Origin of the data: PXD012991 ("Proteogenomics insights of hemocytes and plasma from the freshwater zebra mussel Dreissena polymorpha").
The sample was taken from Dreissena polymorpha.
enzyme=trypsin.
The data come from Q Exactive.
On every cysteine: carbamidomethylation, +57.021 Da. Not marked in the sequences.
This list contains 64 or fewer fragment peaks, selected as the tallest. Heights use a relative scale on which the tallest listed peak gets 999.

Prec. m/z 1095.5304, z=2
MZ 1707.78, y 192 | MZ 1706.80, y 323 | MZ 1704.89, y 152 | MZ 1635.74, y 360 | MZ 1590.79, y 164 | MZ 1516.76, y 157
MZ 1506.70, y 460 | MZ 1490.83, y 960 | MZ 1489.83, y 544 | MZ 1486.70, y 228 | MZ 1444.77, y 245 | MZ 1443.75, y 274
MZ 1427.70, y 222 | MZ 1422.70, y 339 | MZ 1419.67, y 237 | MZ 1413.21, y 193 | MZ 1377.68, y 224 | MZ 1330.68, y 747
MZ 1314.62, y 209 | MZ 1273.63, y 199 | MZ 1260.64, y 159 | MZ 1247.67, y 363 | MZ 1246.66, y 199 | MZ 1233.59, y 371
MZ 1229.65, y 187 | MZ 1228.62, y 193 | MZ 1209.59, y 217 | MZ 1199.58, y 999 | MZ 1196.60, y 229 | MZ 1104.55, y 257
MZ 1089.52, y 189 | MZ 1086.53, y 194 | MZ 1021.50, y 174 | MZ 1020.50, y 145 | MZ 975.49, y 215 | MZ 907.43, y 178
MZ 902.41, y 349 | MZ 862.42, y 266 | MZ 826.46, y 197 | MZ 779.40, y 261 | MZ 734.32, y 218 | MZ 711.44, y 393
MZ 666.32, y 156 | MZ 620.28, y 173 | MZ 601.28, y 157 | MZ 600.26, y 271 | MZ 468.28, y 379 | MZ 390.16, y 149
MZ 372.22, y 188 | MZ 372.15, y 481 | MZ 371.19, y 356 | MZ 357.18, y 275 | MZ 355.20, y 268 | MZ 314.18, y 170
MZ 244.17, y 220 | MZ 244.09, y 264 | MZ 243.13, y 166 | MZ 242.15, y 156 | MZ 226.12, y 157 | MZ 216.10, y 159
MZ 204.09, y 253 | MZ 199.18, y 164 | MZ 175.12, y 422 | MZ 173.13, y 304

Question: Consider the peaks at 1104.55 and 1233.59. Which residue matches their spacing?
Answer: The difference is 129.04, which corresponds to glutamate (E), residue mass 129.04.

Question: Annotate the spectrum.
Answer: y1 (175.12), b2 (243.13), b3 (371.19), y5 (620.28), y6 (734.32), y7 (862.42), y8 (975.49), b9 (1086.53), y9 (1104.55), y10 (1233.59), y11 (1419.67), y12 (1506.70), y13 (1635.74), y14 (1706.80)

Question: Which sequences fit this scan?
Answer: LEQLAESWEELKNMAENR
Confidence in the match: near certain, 99%

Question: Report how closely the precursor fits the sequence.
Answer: m/z calculated: 1095.5284. Resulting error: +1.8 ppm.

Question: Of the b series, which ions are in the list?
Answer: b2, b3 and b9.

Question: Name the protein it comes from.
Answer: SH3 domain-containing protein (DPMN_194384, A0A9D3XYY4), residues 1496 to 1513 (not unique: other genes encoding it, 1).

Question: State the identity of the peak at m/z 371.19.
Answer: You are looking at b3 at m/z 371.19, which corresponds to the first 3 residues (LEQ), charge 1+.